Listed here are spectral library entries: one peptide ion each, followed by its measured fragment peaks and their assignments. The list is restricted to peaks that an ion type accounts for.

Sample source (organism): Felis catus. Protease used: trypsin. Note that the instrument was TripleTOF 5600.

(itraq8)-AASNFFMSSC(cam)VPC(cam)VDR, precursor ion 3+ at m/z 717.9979
133.043 <11> immonium C(cam); 158.094 <12> y1-NH3; 175.119 <61> y1; 230.096 <8> int(PC(cam)-CO); 258.090 <20> int(PC(cam)); 376.245 <53> b1; 447.284 <26> b2; 534.315 <18> b3;
629.263 <17> y5-NH3; 630.346 <10> b4-H2O; 646.299 <100> y5; 648.360 <96> b4; 745.365 <19> y6; 795.433 <64> b5; 905.391 <14> y7; 914.505 <9> a6;
942.503 <32> b6; 992.442 <11> y8; 1079.454 <29> y9; 1210.516 <14> y10
How sure: 99%

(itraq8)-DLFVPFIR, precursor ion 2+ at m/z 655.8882
158.094 <6> y1-NH3; 175.120 <30> y1; 271.178 <9> y2-NH3; 288.206 <5> y2; 305.211 <12> tag ion; 358.215 <6> int(PFI); 420.238 <30> b1; 515.306 <10> b2-H2O;
532.318 <8> y4; 533.324 <15> b2; 652.398 <6> a3; 680.385 <13> b3; 778.461 <15> y6; 779.456 <17> b4; 891.556 <35> y7; 1005.576 <6> b6-H2O;
1310.777 <100> p
How sure: 99%

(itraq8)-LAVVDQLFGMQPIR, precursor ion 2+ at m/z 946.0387
175.118 <6> y1; 368.230 <5> y3-NH3; 385.257 <5> y3; 390.299 <5> a1; 418.295 <31> b1; 489.332 <20> b2; 560.403 <2> a3; 588.399 <15> b3;
701.385 <5> y6; 802.500 <6> b5; 848.456 <4> y7; 930.565 <3> b6; 937.042 <2> p-H2O++; 961.538 <2> y8; 1043.625 <4> b7; 1089.580 <29> y9;
1190.690 <2> b8; 1204.616 <5> y10; 1303.667 <8> y11; 1402.750 <8> y12; 1473.788 <28> y13; 1891.086 <100> p
How sure: 99%

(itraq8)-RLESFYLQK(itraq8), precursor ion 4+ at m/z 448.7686
136.076 <100> immonium Y; 305.210 <7> tag ion; 451.312 <36> y1; 461.310 <3> b1; 557.366 <6> b2-NH3; 561.365 <5> y2-H2O; 562.344 <18> y2-NH3; 579.380 <4> y2;
686.408 <6> b3-NH3; 703.437 <12> b3; 762.479 <15> a4; 772.464 <6> b4-H2O; 773.439 <4> b4-NH3; 790.470 <30> b4; 909.541 <72> a5; 919.531 <3> b5-H2O;
937.531 <23> b5; 1072.592 <16> y6-NH3; 1100.601 <11> b6
How sure: 99%

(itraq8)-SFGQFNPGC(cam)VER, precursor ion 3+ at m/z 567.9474
158.093 <56> y1-NH3; 175.119 <77> y1; 304.164 <17> y2; 305.211 <20> tag ion; 315.112 <32> int(PGC(cam)); 392.251 <35> b1; 511.318 <18> a2; 521.297 <16> b2-H2O;
539.311 <38> b2; 563.251 <23> y4; 596.333 <63> b3; 620.271 <35> y5; 696.395 <32> a4; 717.328 <13> y6; 724.389 <100> b4; 831.365 <12> y7
How sure: 99%